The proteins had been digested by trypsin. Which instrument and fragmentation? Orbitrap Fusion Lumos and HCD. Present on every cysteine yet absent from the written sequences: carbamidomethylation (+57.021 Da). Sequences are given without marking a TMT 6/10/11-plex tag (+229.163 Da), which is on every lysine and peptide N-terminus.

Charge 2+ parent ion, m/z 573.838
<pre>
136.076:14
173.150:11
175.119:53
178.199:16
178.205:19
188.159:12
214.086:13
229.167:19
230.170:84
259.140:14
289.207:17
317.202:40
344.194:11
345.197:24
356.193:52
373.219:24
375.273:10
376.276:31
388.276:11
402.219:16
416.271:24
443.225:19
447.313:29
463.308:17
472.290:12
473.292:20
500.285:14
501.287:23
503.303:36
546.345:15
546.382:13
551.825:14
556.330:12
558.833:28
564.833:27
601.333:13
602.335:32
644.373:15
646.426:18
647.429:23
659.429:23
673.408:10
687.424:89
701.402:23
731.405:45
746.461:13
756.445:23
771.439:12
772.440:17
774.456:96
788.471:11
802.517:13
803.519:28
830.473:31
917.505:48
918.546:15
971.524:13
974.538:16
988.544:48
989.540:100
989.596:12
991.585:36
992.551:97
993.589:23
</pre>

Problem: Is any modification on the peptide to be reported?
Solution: No reportable modification.

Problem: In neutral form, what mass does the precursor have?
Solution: It is 1145.661 Da, since (m/z − 1.00728) × 2 gives that value.

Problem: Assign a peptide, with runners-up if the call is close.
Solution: SVSALSPTR - 99%

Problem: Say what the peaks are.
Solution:
774.46: b6+
687.42: b5+
230.17: intact tag
175.12: y1+
356.19: y3-NH3+
731.41: y7+
317.20: b1+
503.30: b3+
830.47: y8+
564.83: precursor-H2O++
416.27: b2+
373.22: y3+
659.43: a5+
756.45: b6-H2O+
443.23: y4-NH3+
289.21: a1+
644.37: y6+
259.14: y2-NH3+
746.46: a6+
556.33: b4-H2O+
388.28: a2+
Likely also present: DGVTVAK, 2+, precursor 574.36. Ions: y1+ 376.28, b2+ 402.22, y2+ 447.31, b3+ 501.29, y3+ 546.38, b4+ 602.34, y4+ 647.43, b5+ 701.40, b6+ 772.44, y6+ 803.52